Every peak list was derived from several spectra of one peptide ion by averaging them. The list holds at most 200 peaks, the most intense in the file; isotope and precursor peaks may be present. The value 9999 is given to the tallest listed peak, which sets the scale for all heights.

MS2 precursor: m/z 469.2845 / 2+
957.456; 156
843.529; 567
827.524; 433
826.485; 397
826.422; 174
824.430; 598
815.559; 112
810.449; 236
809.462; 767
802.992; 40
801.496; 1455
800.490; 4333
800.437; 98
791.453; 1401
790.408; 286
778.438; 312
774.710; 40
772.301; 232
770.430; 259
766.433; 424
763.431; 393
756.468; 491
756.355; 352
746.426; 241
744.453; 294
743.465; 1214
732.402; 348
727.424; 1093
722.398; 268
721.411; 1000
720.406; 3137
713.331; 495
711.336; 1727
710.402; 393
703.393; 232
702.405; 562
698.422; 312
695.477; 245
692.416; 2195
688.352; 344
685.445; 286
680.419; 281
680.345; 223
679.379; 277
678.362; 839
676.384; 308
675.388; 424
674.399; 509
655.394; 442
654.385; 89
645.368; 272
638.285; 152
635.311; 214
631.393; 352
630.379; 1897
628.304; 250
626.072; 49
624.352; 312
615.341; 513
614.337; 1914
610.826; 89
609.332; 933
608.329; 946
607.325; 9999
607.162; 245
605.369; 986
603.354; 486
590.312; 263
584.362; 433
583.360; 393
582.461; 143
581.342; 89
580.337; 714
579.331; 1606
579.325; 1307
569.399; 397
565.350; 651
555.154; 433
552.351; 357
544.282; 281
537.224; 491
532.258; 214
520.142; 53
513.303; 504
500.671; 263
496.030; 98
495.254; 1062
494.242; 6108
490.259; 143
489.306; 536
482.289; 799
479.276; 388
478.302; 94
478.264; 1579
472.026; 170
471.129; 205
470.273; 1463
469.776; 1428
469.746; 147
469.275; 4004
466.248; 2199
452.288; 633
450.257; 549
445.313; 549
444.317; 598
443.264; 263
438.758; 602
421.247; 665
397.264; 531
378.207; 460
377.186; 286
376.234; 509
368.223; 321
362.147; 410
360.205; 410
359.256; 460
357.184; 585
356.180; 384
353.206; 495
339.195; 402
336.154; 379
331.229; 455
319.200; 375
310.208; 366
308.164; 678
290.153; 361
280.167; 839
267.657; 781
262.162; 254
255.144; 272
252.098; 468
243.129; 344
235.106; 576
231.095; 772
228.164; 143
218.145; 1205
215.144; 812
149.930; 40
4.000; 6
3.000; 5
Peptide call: HGLWLLAK
Match confidence: firm, 99%
Calculated mass: 936.5545 Da; Intensity explained: 52%; Bonds covered: 7 of 7; Residues whose order the peaks leave open: none
Peaks accounted for: 218.145 [y2]; 280.167 [a3]; 290.153 [b3-H2O]; 308.164 [b3]; 331.229 [y3]; 357.184 [int(GLW)]; 444.317 [y4]; 466.248 [a4]; 469.275 [prec++]; 469.776 [prec++ isotope]; 470.273 [int(GLWL)]; 494.242 [b4]; 579.331 [a5]; 580.337 [a5 isotope]; 581.342 [a5 2nd isotope]; 607.325 [b5]; 608.329 [b5 isotope]; 630.379 [y5]; 631.393 [y5 isotope]; 692.416 [a6]; 702.405 [b6-H2O]; 720.406 [b6]; 721.411 [b6 isotope]; 743.465 [y6]; 791.453 [b7]; 800.490 [y7]; 801.496 [y7 isotope]

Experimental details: Species: Zea mays. Fragmentation was done with CID.